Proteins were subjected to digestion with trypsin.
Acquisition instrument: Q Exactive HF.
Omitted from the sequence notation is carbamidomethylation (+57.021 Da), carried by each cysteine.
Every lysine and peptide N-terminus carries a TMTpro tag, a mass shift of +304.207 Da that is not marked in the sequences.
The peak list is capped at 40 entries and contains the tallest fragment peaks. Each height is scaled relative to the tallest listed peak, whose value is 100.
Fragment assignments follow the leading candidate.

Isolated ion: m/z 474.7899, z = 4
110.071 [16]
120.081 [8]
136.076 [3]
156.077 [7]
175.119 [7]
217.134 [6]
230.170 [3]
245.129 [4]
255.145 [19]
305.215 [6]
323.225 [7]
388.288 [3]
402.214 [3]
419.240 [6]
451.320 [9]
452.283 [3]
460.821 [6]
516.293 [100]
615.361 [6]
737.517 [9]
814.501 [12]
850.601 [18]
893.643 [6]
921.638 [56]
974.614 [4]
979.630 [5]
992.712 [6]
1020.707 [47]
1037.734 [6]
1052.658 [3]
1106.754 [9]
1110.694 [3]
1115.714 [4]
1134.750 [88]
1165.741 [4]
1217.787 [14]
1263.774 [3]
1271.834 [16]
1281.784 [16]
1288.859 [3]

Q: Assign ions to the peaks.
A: 175.119 y1 +R, 419.240 y3 +FP, 516.293 y4 +P, 615.361 y5 +V, 737.517 b1 +K, 850.601 b2 +L, 921.638 b3 +A, 1020.707 b4 +V, 1134.750 b5 +N, 1281.784 b6 +M[Oxidation], 255.145 y2-NH3, 402.214 y3-NH3, 1217.787 b6-CH4SO, 1263.774 b6-H2O, 893.643 a3, 992.712 a4, 1106.754 a5, 217.134 int(PF-CO), 245.129 int(PF), 120.081 imm F, 305.215 cleaved tag

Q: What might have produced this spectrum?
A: KLAVNM[Oxidation]VPFPR [firm]

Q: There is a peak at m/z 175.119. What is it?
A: m/z: 175.119 | Ion: y1 | Description: the last residue (R), charge 1+